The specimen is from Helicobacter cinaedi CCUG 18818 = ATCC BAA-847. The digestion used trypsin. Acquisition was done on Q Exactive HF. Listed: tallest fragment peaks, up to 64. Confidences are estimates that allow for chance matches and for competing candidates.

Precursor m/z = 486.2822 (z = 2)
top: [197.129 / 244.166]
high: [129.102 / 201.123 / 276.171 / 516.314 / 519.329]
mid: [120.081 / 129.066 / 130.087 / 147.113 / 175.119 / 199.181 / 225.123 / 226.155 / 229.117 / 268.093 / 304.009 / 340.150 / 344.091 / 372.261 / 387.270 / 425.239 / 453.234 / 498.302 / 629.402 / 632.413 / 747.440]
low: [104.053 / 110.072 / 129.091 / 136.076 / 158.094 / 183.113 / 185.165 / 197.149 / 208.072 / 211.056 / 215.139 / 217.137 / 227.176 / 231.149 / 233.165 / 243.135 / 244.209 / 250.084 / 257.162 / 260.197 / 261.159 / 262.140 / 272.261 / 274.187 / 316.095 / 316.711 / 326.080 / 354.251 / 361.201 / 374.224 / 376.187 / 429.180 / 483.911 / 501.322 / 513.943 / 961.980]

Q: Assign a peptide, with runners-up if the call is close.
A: (-17.03)-QIDIFKPK
Confidence in the match: 0.99

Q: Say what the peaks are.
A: y2 at 244.166, a2 at 197.129, y1-H2O at 129.102, y4 at 519.329, internal-ID-CO at 201.123, internal-FK at 276.171, y2-H2O at 226.155, b2 at 225.123, y3 at 372.261, y6 at 747.440, imm F at 120.081, b3 at 340.150, y1 at 147.113, a4 at 425.239, internal-ID at 229.117, y5 at 632.413, b4 at 453.234, y1-NH3 at 130.087, y6++ at 374.224, internal-DIF at 376.187, y3-H2O at 354.251, y5++ at 316.711, internal-IF at 261.159, y4-H2O at 501.322, internal-IF-CO at 233.165

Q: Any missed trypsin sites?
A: Zero missed sites.